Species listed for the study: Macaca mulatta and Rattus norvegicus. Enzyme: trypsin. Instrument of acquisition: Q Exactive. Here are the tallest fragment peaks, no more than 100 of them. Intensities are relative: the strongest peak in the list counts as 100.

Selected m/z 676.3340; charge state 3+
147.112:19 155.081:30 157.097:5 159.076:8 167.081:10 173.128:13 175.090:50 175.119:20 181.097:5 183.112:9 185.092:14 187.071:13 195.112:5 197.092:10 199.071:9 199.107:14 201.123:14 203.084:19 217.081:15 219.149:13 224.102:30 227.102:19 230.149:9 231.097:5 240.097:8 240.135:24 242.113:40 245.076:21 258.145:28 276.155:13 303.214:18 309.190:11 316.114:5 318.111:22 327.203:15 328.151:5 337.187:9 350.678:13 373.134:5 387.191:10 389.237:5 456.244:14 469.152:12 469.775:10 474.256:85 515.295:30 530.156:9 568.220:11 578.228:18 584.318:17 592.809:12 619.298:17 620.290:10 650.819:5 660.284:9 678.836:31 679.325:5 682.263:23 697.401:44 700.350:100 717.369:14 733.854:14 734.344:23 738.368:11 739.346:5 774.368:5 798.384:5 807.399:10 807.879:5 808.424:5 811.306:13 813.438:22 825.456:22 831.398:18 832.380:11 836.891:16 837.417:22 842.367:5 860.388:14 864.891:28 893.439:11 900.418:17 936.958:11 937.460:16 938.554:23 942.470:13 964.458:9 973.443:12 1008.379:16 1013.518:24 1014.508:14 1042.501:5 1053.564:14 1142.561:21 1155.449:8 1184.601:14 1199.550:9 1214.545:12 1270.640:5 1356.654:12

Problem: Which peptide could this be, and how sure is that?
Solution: GPSLGEDTKEAELPEPTEK
Confidence in the match: 99%
Runners-up: none close

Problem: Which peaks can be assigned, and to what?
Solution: 147.11 (y1) | 155.08 (b2) | 224.10 (b3-H2O) | 242.11 (b3) | 258.15 (y2-H2O) | 276.16 (y2) | 328.15 (internal EPT) | 337.19 (b4-H2O) | 350.68 (y6²⁺) | 456.24 (y4-H2O) | 474.26 (y4) | 700.35 (y6) | 813.44 (y7) | 836.89 (y15²⁺) | 893.44 (y16²⁺) | 936.96 (y17²⁺) | 937.46 (y17²⁺ isotope) | 942.47 (y8) | 1013.52 (y9) | 1142.56 (y10) | 1214.55 (b12) | 1270.64 (y11)